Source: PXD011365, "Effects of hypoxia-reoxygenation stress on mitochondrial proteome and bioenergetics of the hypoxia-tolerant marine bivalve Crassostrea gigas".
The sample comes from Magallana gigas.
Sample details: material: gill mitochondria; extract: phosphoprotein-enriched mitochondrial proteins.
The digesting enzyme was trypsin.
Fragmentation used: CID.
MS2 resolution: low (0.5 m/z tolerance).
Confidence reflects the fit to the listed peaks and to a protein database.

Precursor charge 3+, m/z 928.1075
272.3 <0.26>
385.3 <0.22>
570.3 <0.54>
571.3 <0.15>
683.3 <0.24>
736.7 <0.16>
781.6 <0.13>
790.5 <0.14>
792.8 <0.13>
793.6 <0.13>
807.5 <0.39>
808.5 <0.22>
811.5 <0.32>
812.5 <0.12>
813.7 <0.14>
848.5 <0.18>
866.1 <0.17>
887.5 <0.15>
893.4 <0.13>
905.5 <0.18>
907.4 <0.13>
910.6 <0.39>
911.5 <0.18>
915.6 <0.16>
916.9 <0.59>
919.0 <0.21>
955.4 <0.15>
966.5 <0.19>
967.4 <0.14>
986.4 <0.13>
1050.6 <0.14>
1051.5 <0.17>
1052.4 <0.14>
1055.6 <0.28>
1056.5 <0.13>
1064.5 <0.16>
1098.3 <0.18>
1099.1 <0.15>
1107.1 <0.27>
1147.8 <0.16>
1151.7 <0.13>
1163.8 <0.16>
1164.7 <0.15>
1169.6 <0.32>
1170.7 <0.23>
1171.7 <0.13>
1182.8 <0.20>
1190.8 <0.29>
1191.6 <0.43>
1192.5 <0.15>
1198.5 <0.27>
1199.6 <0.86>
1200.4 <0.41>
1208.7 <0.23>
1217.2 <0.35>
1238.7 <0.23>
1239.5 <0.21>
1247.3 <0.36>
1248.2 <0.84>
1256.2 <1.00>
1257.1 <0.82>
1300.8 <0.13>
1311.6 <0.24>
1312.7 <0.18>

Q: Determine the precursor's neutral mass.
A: The m/z less the proton mass (1.00728), all multiplied by 3, is 2781.301 Da.

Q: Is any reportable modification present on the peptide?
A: The answer is no.

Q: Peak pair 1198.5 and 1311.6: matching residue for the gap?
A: The interval measures 113.1 and matches leucine or isoleucine (L/I), residue mass 113.1.

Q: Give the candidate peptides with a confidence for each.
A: YWSLKEDEFLGNMNEDQLNALPR
Confidence: secure, 99%

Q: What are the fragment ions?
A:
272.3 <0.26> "y2"
385.3 <0.22> "y3"
570.3 <0.54> "y5"
571.3 <0.15> "y5 13C"
683.3 <0.24> "y6"
736.7 <0.16> "y13^2"
781.6 <0.13> "?"
790.5 <0.14> "?"
792.8 <0.13> "y14^2"
793.6 <0.13> "?"
807.5 <0.39> "b13^2 or b6"
808.5 <0.22> "?"
811.5 <0.32> "y7"
812.5 <0.12> "y7 13C"
813.7 <0.14> "?"
848.5 <0.18> "?"
866.1 <0.17> "?"
887.5 <0.15> "?"
893.4 <0.13> "?"
905.5 <0.18> "?"
907.4 <0.13> "?"
910.6 <0.39> "?"
911.5 <0.18> "?"
915.6 <0.16> "?"
916.9 <0.59> "?"
919.0 <0.21> "?"
955.4 <0.15> "?"
966.5 <0.19> "?"
967.4 <0.14> "?"
986.4 <0.13> "b16^2"
1050.6 <0.14> "b17^2"
1051.5 <0.17> "b8"
1052.4 <0.14> "b8 13C"
1055.6 <0.28> "y9"
1056.5 <0.13> "y9 13C"
1064.5 <0.16> "?"
1098.3 <0.18> "?"
1099.1 <0.15> "?"
1107.1 <0.27> "b18^2"
1147.8 <0.16> "?"
1151.7 <0.13> "?"
1163.8 <0.16> "?"
1164.7 <0.15> "?"
1169.6 <0.32> "y10"
1170.7 <0.23> "y10 13C"
1171.7 <0.13> "?"
1182.8 <0.20> "?"
1190.8 <0.29> "?"
1191.6 <0.43> "?"
1192.5 <0.15> "?"
1198.5 <0.27> "b9"
1199.6 <0.86> "b20^2"
1200.4 <0.41> "?"
1208.7 <0.23> "?"
1217.2 <0.35> "y21^2"
1238.7 <0.23> "?"
1239.5 <0.21> "?"
1247.3 <0.36> "?"
1248.2 <0.84> "?"
1256.2 <1.00> "b21^2"
1257.1 <0.82> "?"
1300.8 <0.13> "y11"
1311.6 <0.24> "b10"
1312.7 <0.18> "b10 13C"